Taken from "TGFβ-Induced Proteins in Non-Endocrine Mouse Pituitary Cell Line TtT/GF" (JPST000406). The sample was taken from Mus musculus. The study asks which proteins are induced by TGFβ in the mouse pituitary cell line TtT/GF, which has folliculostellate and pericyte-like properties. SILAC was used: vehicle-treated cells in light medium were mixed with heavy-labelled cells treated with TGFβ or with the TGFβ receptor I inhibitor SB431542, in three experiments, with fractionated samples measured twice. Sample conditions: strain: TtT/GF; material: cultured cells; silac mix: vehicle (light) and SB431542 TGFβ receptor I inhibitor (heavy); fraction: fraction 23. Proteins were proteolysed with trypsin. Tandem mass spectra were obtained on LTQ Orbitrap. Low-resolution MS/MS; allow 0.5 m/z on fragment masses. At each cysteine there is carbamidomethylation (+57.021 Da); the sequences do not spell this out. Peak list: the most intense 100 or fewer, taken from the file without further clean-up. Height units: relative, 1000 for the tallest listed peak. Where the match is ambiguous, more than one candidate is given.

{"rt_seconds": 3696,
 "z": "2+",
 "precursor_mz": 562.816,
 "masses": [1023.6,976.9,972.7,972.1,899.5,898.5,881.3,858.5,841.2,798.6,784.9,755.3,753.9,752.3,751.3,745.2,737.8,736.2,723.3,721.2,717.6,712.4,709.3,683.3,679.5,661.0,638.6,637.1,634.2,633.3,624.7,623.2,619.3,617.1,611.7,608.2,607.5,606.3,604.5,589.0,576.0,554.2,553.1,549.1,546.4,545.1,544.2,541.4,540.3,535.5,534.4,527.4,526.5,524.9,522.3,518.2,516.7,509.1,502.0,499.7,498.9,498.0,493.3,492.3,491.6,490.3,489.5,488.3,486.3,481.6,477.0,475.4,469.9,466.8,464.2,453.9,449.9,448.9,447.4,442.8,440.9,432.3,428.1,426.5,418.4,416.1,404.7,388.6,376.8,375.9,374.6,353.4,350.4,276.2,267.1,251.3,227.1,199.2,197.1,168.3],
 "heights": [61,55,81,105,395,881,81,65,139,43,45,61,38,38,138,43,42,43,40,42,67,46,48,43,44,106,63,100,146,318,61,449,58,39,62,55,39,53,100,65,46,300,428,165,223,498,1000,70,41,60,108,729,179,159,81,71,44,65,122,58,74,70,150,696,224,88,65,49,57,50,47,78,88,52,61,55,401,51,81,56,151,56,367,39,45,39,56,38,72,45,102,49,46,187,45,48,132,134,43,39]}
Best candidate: LIFQMPQNK[+6.0201]
Assignment confidence: secure
Mods: a heavy SILAC label on K9; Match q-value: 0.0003; Order taken from the database: P6-Q7, N8-K9
Marked peaks:
* 199.2 = a2
* 227.1 = b2
* 267.1 = y2
* 449.9 = y7 2+
* 492.3 = y4
* 493.3 = y4 13C
* 623.2 = y5
* 633.3 = b5
* 634.2 = b5 13C
* 712.4 = b6-H2O
* 751.3 = y6
* 752.3 = y6 13C
* 858.5 = b7
* 881.3 = y7-NH3
* 898.5 = y7
* 899.5 = y7 13C